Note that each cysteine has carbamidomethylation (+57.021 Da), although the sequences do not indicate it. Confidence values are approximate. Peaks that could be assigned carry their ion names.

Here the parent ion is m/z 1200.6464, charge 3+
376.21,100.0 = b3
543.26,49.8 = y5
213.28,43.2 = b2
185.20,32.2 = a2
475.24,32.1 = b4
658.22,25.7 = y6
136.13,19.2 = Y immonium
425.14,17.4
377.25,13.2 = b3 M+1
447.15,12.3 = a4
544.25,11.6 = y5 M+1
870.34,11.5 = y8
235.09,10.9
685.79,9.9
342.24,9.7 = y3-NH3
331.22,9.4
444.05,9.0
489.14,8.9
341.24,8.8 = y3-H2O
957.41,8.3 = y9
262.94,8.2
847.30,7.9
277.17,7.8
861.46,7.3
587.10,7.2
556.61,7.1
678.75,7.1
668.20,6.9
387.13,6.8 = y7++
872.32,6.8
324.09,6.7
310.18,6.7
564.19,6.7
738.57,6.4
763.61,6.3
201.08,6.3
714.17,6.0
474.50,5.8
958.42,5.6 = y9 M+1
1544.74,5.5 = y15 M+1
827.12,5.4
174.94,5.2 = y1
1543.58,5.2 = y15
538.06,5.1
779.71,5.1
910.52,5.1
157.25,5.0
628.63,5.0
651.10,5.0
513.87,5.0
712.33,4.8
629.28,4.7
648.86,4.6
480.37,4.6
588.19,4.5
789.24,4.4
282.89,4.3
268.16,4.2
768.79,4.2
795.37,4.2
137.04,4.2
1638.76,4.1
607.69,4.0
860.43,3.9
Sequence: VIYVLPMLTIKEDKGTGVVTSVPSDSPDDIAALR
Match probability: 0.90
Molecular formula: C160H267N39O52S | Monoisotopic mass: 3598.9168 Da | Explained intensity: 59% | Bond coverage: 10 of 33 | Observed mass: 3598.917 Da | Stretches of unproven order: V1-I2, L5-V19, T20-D25, I30-L33

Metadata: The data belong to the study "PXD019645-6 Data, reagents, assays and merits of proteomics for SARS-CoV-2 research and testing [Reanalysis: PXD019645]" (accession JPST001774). The data also support Vero E6 genome annotation and spectral libraries for DIA and PRM assays of viral proteins. The enzyme used for digestion was trypsin. The data come from Orbitrap Fusion Lumos. Expect fragment mass errors of up to 0.5 m/z.